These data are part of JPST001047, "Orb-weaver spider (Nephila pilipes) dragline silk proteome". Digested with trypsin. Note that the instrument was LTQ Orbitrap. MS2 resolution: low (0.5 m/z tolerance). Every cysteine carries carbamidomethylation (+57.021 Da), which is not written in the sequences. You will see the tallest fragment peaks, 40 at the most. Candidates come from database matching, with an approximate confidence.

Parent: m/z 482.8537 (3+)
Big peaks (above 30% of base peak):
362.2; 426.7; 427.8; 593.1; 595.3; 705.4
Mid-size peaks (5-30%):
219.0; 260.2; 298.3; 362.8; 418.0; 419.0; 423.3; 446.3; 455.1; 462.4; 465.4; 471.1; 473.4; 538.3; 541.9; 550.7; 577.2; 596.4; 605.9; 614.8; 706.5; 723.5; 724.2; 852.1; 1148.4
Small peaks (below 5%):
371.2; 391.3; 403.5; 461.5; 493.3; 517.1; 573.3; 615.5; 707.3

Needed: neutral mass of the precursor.
1445.539 Da, which is the difference m/z − 1.00728 multiplied by 3.

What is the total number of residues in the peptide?
12 residues long.

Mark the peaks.
423.3 is y3 +TM(+15.99)R, 538.3 is y4 +D, 595.3 is y5 +G, 298.3 is y5++, 723.5 is y6 +Q, 362.2 is y6++, 493.3 is y8++ +MM, 550.7 is y9++ +D, 614.8 is y10++ +Q, 219.0 is b2 +SM, 462.4 is b4 +QD, 593.1 is b5 +M, 724.2 is b6 +M, 426.7 is b7++ +Q, 455.1 is b8++ +G, 577.2 is y5-H2O, 541.9 is y9-H2O++, 605.9 is y10-H2O++, 446.3 is b8-H2O++, 596.4 is y5 isotope

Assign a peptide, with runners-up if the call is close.
- SMQDMMQGDTM(+15.99)R (prob. 99%)

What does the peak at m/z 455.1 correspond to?
Ion: b8++. m/z: 455.1. Corresponds to the first 8 residues (SMQDMMQG), charge 2+.